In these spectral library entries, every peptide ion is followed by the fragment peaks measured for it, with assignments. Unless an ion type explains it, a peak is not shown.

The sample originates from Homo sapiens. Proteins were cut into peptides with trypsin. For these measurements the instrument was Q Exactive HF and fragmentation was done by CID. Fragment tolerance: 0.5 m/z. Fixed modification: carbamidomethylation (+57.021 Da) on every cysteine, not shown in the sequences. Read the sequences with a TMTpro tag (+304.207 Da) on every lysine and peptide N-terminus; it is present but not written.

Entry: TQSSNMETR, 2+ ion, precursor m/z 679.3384
(276.2, 20%) <y2>
(406.3, 8%) <b1>
(633.3, 7%) <y5-NH3>
(670.6, 100%) <precursor-H2O(2+)>
(824.2, 8%) <y7>
(952.3, 15%) <y8>
(1082.5, 53%) <b7>
(1083.5, 8%) <b7+i>
Certainty: 98%